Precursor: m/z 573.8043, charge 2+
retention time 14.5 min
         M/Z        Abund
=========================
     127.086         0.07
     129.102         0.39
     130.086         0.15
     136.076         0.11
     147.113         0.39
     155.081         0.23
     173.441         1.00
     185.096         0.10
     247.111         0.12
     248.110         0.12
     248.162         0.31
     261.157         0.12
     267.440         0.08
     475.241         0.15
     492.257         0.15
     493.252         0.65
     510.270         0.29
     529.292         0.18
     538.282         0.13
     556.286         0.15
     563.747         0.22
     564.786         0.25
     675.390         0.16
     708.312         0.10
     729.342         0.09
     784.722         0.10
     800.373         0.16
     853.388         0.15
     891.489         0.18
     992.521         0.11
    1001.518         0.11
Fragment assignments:
147.113	y1+
248.162	y2+
891.489	y8+
992.521	y9+
155.081	b2+
729.342	b7+
800.373	b8+
129.102	y1-H2O+
130.086	y1-NH3+
529.292	y5-H2O+
127.086	a2+
Putative peptide: [+26.0157]-AGTTDKEAVTK (confidence 75%) / something unlisted (confidence 25%)
Neutral mass: 1145.594 Da

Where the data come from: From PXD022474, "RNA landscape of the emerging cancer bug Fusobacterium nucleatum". Organism(s): Fusobacterium nucleatum subsp. nucleatum ATCC 23726. Proteins alkylated, acetone precipitated and trypsin digested; peptides desalted and analysed by nano LC-MS/MS on an Orbitrap Fusion with PicoView ion source. Sample details: strain: ATCC 23726. Proteins were cut into peptides with trypsin. Fragmentation: HCD; instrument: Orbitrap Fusion.